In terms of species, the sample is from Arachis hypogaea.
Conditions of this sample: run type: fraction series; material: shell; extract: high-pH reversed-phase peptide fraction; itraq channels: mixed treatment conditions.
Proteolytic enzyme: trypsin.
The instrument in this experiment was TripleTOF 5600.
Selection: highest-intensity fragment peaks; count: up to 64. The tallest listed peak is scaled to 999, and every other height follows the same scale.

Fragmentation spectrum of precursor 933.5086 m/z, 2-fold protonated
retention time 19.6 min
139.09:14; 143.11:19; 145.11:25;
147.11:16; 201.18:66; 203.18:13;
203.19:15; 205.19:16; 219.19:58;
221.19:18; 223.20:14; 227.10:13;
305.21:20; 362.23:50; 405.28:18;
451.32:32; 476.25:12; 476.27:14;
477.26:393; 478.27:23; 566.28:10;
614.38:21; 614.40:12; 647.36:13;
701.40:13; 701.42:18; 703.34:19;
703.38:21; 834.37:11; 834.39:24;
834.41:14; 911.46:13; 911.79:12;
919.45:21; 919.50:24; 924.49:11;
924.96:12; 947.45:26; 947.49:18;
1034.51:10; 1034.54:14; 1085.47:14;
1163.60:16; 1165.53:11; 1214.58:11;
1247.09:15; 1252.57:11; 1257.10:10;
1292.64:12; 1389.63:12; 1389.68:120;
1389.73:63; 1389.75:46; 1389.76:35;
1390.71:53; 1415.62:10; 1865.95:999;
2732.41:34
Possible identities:
1) [+304.2054]-GDPEMISMSYK[+304.2054] [99%]
PTMs: an iTRAQ 8-plex tag on the N-terminus and an iTRAQ 8-plex tag on K11; Molecular formula: C67[13C]14H132N18[15N]2O25S2; Theoretical neutral mass: 1864.9524 Da; Error: +26.9 ppm; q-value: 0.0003
Peak annotations:
| m/z | ion |
|---|---|
| 362.23 | b1 |
| 451.32 | y1 |
| 477.26 | b2 |
| 614.38 | y2 |
| 701.42 | y3 |
| 703.34 | b4 |
| 834.39 | b5 |
| 919.50 | y5 |
| 924.49 | prec-H2O++ |
| 924.96 | prec-NH3++ |
| 947.49 | b6 |
| 1034.51 | b7 |
| 1163.60 | y7 |
| 1165.53 | b8 |
| 1252.57 | b9 |
| 1292.64 | y8 |
| 1389.73 | y9 |
| 1415.62 | b10 |
| 1865.95 | prec |